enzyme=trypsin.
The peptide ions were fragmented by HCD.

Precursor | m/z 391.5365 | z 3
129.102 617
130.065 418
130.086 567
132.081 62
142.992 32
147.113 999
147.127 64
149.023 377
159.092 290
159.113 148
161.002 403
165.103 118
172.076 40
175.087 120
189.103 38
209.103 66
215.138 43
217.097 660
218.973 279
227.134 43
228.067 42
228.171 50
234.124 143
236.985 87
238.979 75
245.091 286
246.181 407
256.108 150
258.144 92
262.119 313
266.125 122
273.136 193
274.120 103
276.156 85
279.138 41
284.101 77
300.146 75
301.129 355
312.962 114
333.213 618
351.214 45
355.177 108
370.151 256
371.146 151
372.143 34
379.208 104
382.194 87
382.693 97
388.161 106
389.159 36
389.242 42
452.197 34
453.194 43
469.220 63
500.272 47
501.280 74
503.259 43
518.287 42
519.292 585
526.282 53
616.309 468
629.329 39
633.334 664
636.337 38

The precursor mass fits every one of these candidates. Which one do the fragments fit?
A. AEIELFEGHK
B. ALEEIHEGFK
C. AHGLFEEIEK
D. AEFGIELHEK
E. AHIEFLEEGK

Choice C, AHGLFEEIEK. Matching the b and y ions to the spectrum gives 1 for A, 1 for B, 8 for C, 2 for D and 2 for E.

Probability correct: 0.99
Peaks accounted for:
y1: 147.113
y2: 276.156
y3: 389.242
y4: 518.287
b2: 209.103
b3: 266.125
b4: 379.208
b5: 526.282
y1-H2O: 129.102
y1-NH3: 130.086
y2-H2O: 258.144
y4-H2O: 500.272
a4: 351.214